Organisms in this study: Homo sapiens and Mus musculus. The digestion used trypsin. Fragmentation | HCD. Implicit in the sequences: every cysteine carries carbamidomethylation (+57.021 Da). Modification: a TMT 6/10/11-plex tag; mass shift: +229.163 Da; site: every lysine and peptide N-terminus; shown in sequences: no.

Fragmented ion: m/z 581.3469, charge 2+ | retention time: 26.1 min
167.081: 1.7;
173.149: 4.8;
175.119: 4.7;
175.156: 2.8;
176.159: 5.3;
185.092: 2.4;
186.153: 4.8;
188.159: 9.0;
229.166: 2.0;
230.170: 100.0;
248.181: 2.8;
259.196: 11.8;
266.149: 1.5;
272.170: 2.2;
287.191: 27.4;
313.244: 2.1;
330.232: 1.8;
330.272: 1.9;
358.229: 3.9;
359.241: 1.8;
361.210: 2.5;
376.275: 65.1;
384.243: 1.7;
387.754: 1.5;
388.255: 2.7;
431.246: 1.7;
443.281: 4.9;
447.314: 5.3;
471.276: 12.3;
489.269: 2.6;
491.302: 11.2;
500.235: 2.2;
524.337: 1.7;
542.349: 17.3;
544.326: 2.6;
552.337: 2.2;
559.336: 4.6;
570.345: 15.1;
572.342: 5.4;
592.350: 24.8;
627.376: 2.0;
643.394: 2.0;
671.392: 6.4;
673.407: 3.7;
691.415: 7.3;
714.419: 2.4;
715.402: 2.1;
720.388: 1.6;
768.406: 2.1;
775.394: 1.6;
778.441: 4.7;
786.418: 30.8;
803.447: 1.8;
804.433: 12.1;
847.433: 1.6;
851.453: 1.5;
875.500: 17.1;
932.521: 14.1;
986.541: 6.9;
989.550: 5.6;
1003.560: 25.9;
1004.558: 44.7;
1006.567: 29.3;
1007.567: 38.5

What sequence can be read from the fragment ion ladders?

The precursor's neutral mass is 1160.679 Da, given m/z 581.3469 and charge 2+.

y series (read from the C-terminus; start 19.018, water plus a proton):
y1 376.275: +357.257 = K(+229.16)
y2 491.302: +115.027 = D
y3 592.350: +101.048 = T
y4 691.415: +99.065 = V
y6 875.500: +184.085 = a gap (could be P + S, in either order)
Last y -> MH+ (whole peptide): 286.19 = G with the terminal +229.16

Start at 1.007 (a proton) and follow the b series from the N-terminus:
b1 287.191: +286.184 = G with the terminal +229.16
b2 384.243: +97.052 = P
b3 471.276: +87.033 = S
b4 570.345: +99.069 = V
b5 671.392: +101.047 = T
b6 786.418: +115.026 = D
MH+ - H2O - last b ion: 357.26 = K(+229.16)

Peptide: GPSVTDK | calculated mass: 1160.681 Da.

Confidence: very strong, 99%
Peak labels: y1 = 376.275; y2 = 491.302; y3 = 592.350; y4 = 691.415; y6 = 875.500; b1 = 287.191; b2 = 384.243; b3 = 471.276; b4 = 570.345; b5 = 671.392; b6 = 786.418; y4-H2O = 673.407; b4-H2O = 552.337; b6-H2O = 768.406; a1 = 259.196; a3 = 443.281; a4 = 542.349; a5 = 643.394; p-H2O 2+ = 572.342; int PSVTD = 500.235; tag ion = 230.170